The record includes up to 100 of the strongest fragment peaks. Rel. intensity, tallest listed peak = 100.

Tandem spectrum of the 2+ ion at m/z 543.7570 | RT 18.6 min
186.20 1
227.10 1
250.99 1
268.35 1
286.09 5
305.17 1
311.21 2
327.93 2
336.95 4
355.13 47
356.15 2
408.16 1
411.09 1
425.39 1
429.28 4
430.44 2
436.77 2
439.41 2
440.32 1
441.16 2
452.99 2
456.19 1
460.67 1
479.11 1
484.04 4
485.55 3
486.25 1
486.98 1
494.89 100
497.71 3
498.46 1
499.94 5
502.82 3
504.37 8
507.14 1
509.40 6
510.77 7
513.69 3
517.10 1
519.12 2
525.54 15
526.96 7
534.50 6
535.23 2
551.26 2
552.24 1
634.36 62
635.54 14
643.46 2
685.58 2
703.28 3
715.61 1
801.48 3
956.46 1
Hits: {"RES(+79.97)PPPPAR": 0.90}
Modifications: phosphorylation on S3 | Chemical formula: C43H72N15O16P | Error: -2.3 ppm | Explained intensity: 66% | Bond coverage: 2 of 8 | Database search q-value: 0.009 | Source protein: Serine/threonine-protein kinase PAK 4 (Pak4, Q8BTW9) | Measured neutral mass: 1085.499 Da | Residues whose order the peaks leave open: R1-E2, P4-R9
Assignments:
mz,ion
286.09,b2
355.13,b3-H3PO4
356.15,b3-H3PO4 13C
452.99,b3
494.89,p-H3PO4++
634.36,y6
635.54,y6 13C
703.28,y7-H3PO4
801.48,y7

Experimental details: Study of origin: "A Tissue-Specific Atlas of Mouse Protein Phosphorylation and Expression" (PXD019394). The sample was obtained from Mus musculus. Tissue protein extracts separated by SDS-PAGE (65 µg), gel slices digested in-gel with trypsin; phosphopeptides enriched by SCX fractionation and IMAC; LC-MS/MS on LTQ-Velos-Orbitrap. Conditions of this sample: run type: fraction series; material: testis; extract: phosphopeptides, SCX-IMAC enrichment; fraction: 11. enzyme=trypsin. Acquired with CID fragmentation. Fragments were measured at unit resolution, so match them within 0.5 m/z.